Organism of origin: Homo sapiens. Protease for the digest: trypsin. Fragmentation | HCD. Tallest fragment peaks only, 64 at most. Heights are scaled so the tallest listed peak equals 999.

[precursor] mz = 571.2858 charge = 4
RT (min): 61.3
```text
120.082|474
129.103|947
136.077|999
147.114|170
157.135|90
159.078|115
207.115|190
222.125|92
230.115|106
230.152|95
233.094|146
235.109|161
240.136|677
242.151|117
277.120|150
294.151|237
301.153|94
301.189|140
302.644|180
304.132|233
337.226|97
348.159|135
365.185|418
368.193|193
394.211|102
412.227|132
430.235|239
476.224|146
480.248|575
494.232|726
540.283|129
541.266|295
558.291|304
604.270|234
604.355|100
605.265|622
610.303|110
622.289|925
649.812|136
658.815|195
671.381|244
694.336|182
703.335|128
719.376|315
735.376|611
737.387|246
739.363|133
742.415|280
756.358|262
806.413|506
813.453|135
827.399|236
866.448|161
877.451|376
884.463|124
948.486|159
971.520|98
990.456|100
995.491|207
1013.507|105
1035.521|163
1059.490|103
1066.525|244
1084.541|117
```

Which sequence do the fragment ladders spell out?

The precursor m/z of 571.2858 at charge 4+ translates to a neutral mass of 2281.114 Da.

With water plus a proton (19.018) as the starting point, the y ladder from the C-terminus reads:
y1 147.114: +128.096 = K
y2 294.151: +147.037 = M(+15.99)
y3 365.185: +71.034 = A
y4 494.232: +129.047 = E
y5 622.289: +128.057 = Q
y6 735.376: +113.087 = L/I
y7 806.413: +71.037 = A
y8 877.451: +71.038 = A
y9 948.486: +71.035 = A
y10 1035.521: +87.035 = S
Between the last y ion and the whole peptide (MH+): 1246.60 = an unresolved gap

b series, read from the N-terminus, beginning at a proton (1.007):
b 412.227: +411.220 = an unresolved gap
b 737.387: +325.160 = an unresolved gap
b 884.463: +147.076 = F
b 1013.507: +129.044 = E
b 1084.541: +71.034 = A

Given the precursor mass, the b ion at 1084.541 and the y ion at 1035.521 break bonds that are 163.07 apart: Y

Together the steps give <411.220><325.160>FEAYSAAALQEAM[Oxidation]K, with each open stretch written as its mass. Read L as L or I.

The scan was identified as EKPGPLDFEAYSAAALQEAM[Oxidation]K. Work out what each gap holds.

The gap of 411.220 is EKPG, calculated 411.212.
The gap of 325.160 is PLD, calculated 325.164.
Calculated mass 2281.094 Da; observed 2281.114 Da.

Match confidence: 99%
Marked peaks: 120.08 [F immonium], 129.10 [y_1-H2O], 136.08 [Y immonium], 147.11 [y_1], 159.08 [internal-SA], 207.12 [internal-AY-CO], 230.12 [internal-SAA], 230.15 [a_2], 235.11 [internal-AY], 240.14 [b_2-H2O], 242.15 [internal-LQ], 277.12 [internal-FE], 294.15 [y_2], 301.15 [internal-SAAA], 301.19 [y_3-CH4SO], 302.64 [y_5-H2O(2+)], 348.16 [y_3-NH3], 365.19 [y_3], 368.19 [y_6(2+)], 394.21 [b_4-H2O], 412.23 [b_4], 430.24 [y_4-CH4SO], 476.22 [y_4-H2O], 480.25 [internal-PGPLD], 494.23 [y_4], 558.29 [y_5-CH4SO], 604.36 [b_6-H2O], 605.27 [y_5-NH3], 622.29 [y_5], 658.82 [b_12-H2O(2+)], 671.38 [y_6-CH4SO], 694.34 [b_13-H2O(2+)], 703.34 [b_13(2+)], 719.38 [b_7-H2O], 735.38 [y_6], 737.39 [b_7], 742.42 [y_7-CH4SO], 806.41 [y_7], 813.45 [y_8-CH4SO], 866.45 [b_8-H2O], 877.45 [y_8], 884.46 [b_8], 948.49 [y_9], 971.52 [y_10-CH4SO], 995.49 [b_9-H2O], 1013.51 [b_9], 1035.52 [y_10], 1066.53 [b_10-H2O], 1084.54 [b_10]